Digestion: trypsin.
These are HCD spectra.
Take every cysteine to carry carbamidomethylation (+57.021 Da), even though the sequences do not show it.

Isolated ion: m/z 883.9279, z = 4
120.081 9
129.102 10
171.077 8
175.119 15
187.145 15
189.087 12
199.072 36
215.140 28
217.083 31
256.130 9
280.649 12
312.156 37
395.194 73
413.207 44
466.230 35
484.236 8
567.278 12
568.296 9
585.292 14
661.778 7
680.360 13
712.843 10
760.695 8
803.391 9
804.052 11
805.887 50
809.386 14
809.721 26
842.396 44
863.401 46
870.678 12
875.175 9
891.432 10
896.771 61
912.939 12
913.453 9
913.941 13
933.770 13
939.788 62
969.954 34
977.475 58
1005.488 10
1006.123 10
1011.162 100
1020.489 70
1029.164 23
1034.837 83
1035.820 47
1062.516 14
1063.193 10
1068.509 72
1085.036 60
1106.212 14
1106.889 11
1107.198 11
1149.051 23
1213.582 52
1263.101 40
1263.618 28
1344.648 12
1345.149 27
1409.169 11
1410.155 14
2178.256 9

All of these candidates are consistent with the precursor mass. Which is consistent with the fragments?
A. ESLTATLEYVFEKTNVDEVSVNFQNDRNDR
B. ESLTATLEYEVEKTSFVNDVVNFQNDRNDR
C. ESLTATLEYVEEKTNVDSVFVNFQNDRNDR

Candidate C: ESLTATLEYVEEKTNVDSVFVNFQNDRNDR.

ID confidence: confident
Assigned peaks: 120.081 imm(F) | 175.119 y1 | 187.145 int(LT-CO) | 189.087 a2 | 199.072 b2-H2O | 215.140 int(LT) | 217.083 b2 | 280.649 y4 2+ | 312.156 b3-H2O | 413.207 b4-H2O | 484.236 b5-H2O | 585.292 b6-H2O | 712.843 y11 2+ | 805.887 y13 2+ | 809.386 y20 3+ | 809.721 y20 3+ iso1 | 842.396 y21 3+ | 863.401 y14 2+ | 896.771 y22 3+ | 912.939 y15 2+ | 939.788 y23 3+ | 969.954 y16 2+ | 977.475 y24 3+ | 1005.488 b18 2+ | 1011.162 y25 3+ | 1020.489 y17 2+ | 1034.837 y26 3+ | 1068.509 y27 3+ | 1106.212 y28 3+ | 1149.051 y19 2+ | 1213.582 y20 2+ | 1263.101 y21 2+ | 1344.648 y22 2+ | 1345.149 y22 2+ iso1 | 1409.169 y23 2+